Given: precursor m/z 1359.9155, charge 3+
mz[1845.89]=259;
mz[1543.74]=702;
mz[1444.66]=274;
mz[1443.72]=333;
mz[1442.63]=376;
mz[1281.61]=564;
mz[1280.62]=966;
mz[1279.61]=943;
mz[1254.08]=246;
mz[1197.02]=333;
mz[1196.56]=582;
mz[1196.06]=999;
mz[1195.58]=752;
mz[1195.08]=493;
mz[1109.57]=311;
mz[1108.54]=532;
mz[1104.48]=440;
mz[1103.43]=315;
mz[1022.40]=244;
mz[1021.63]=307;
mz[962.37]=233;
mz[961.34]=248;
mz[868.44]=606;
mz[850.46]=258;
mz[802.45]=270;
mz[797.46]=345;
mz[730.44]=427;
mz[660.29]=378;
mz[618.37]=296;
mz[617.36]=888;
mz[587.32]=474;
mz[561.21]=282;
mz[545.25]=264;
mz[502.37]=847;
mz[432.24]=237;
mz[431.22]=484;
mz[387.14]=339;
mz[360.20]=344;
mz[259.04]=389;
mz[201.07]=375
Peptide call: TVEEQPIAC[+57.0215]TMQWDPMC[+57.0215]GVDGETYGNSC[+57.0215]MLDAANVK, 0.90
Mods: carbamidomethylation on C9, carbamidomethylation on C17 and carbamidomethylation on C28 | Monoisotopic mass: 4076.7029 Da | Precursor error: +5.3 ppm | Explained intensity: 52% | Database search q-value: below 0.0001 | Protein: Protease inhibitor Kazal-type (Nmar_1250, A9A1G7) | Protein's organism: Nitrosopumilus maritimus
Ions assigned: y3+ at 360.20, y4+ at 431.22, y5+ at 502.37, y6+ at 617.36, y7+ at 730.44, y9+ at 1021.63, y10+ at 1108.54, y12+ at 1279.61, y13+ at 1442.63, y14+ at 1543.74, y22++ at 1195.08, b2+ at 201.07, b5+ at 587.32, b7+ at 797.46, b8+ at 868.44, b8-H2O+ at 850.46, y6+ M+1 at 618.37, y10+ M+1 at 1109.57, y13+ M+1 at 1443.72

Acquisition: Material from Nitrosopumilus maritimus SCM1 was analysed. Sample conditions: strain: SCM1; material: whole cells; medium: trace metal clean medium with 1 mM ammonia. Peptides were produced with trypsin as the protease. MS/MS acquired on Orbitrap Fusion. Low-resolution MS/MS; allow 0.5 m/z on fragment masses.